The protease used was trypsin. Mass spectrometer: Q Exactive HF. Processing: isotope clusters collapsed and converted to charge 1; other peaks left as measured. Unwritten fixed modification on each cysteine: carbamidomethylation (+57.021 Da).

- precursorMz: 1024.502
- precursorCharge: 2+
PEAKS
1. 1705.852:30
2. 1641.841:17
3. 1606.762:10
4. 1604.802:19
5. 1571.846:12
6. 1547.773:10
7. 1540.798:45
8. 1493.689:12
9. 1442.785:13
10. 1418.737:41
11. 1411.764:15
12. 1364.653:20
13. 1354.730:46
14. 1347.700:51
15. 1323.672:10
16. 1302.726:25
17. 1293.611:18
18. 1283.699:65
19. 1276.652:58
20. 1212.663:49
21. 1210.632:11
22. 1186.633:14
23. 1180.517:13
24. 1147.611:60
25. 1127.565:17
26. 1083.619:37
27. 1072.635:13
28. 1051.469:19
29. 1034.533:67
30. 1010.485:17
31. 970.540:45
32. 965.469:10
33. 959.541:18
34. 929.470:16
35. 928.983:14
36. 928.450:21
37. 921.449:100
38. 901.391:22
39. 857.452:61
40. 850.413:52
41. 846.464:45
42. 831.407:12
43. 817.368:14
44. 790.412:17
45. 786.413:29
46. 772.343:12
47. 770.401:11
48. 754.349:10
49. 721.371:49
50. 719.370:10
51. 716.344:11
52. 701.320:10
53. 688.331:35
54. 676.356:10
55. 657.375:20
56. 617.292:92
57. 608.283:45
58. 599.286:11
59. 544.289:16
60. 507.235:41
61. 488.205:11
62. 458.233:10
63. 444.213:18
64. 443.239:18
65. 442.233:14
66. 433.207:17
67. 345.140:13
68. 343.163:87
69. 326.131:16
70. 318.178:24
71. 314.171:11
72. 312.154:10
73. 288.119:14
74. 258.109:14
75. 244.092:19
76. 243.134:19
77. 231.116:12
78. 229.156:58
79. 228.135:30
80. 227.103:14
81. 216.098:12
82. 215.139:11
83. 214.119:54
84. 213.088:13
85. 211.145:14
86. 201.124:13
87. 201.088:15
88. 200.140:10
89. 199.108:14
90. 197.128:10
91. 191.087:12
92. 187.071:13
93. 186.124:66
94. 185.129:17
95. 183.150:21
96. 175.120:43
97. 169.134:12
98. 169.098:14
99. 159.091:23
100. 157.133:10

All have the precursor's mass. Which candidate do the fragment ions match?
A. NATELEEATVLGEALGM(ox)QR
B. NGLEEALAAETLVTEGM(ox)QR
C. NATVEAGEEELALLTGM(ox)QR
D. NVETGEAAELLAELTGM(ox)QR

Option: D; peptide: NVETGEAAELLAELTGM(ox)QR. How many b and y ions match? 2 for A, 2 for B, 8 for C and 21 for D.

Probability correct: 0.99
Fragment annotation:
y1	175.120
a2	186.124
b2	214.119
int GEA	258.109
int ETG	288.119
int AEL	314.171
b3-NH3	326.131
b3	343.163
y4-CH4SO	443.239
b4	444.213
y4	507.235
y5-CH4SO	544.289
y5	608.283
y6-CH4SO	657.375
b7	701.320
y6	721.371
b8-H2O	754.349
b8	772.343
y7-CH4SO	786.413
y7	850.413
y8-CH4SO	857.452
b9	901.391
y8	921.449
y9-CH4SO	970.540
y9	1034.533
y10-CH4SO	1083.619
b11	1127.565
y10	1147.611
y11-CH4SO	1212.663
y11	1276.652
y12-CH4SO	1283.699
y12	1347.700
y13-CH4SO	1354.730
y13	1418.737
y15-CH4SO	1540.798
y14	1547.773
y15	1604.802
y16-CH4SO	1641.841
y16	1705.852